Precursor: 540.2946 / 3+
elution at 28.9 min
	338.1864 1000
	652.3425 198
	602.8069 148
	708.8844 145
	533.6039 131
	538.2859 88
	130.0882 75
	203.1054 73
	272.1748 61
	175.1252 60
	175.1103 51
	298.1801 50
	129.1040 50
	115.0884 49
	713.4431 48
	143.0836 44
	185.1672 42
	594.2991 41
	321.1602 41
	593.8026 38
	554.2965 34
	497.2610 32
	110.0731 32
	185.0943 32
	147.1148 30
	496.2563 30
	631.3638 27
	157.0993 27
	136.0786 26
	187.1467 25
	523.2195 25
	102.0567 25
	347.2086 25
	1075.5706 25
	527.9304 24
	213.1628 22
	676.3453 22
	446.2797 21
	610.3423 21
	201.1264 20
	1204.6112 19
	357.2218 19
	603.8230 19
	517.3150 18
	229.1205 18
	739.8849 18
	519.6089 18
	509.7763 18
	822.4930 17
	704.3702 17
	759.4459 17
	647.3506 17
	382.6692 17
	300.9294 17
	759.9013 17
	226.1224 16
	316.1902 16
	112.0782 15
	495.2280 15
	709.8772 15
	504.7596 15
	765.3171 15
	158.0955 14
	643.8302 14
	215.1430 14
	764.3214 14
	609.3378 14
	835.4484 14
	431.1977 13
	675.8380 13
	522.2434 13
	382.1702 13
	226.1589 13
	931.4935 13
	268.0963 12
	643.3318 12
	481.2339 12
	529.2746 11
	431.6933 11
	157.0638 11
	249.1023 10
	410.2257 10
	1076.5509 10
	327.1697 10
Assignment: TTIVEGSGDKNAVATR - firm
Formula: C66H115N21O26; Precursor error: +18.4 ppm; Cleavages seen: 11 of 15; Order taken from the database: G8-D9, A14-R16
Assignments: y3 +ATR at 347.2086; y4 +V at 446.2797; y5 +A at 517.3150; y6 +N at 631.3638; y7 +K at 759.4459; y9 +GD at 931.4935; y10^2 +S at 509.7763; y11 +G at 1075.5706; y11^2 at 538.2859; y12 +E at 1204.6112; y12^2 at 602.8069; y13^2 +V at 652.3425; y14^2 +I at 708.8844; b2 +TT at 203.1054; b3 +I at 316.1902; y1-NH3 at 158.0955; y11-H2O^2 at 529.2746; y12-H2O^2 at 593.8026; y12-NH3^2 at 594.2991; y13-H2O^2 at 643.3318; y13-NH3^2 at 643.8302; b2-H2O at 185.0943; b3-H2O at 298.1801; a2 at 175.1103; immonium E at 102.0567

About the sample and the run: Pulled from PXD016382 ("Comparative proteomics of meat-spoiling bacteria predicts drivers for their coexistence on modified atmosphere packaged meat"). The sample: material: bacterial cells; medium: meat simulation medium; time: exponential growth phase. The peptides come from proteins digested with trypsin. Instrument used: Q Exactive HF-X. Fragmentation used: HCD.